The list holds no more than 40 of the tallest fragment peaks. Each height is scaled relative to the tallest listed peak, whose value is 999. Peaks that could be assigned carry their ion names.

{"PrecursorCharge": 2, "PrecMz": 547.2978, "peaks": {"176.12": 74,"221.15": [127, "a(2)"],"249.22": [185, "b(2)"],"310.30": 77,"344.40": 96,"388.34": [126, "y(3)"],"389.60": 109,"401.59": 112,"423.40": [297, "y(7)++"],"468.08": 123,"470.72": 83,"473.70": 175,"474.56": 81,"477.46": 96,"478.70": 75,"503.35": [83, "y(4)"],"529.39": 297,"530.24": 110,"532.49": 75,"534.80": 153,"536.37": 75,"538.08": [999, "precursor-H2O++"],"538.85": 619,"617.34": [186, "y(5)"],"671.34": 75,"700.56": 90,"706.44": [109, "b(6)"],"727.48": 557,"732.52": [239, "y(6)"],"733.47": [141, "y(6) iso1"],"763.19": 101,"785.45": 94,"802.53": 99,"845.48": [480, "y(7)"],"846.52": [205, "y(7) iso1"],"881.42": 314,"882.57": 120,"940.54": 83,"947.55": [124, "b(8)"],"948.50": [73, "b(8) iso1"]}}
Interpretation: FTIDNDKLK (near certain)
Modifications: none
Formula: C49H80N12O16
Theoretical neutral mass: 1092.5815 Da
Precursor mass error: -0.4 ppm
Share of listed intensity explained: 46%
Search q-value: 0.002
Order not fixed by the main ion series: F1-T2, K7-L8

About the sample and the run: The study's record names Bathymodiolus thermophilus and Bathymodiolus azoricus. Experimental condition: material: gill tissue. Digest: trypsin. Fragment tolerance: 0.5 m/z.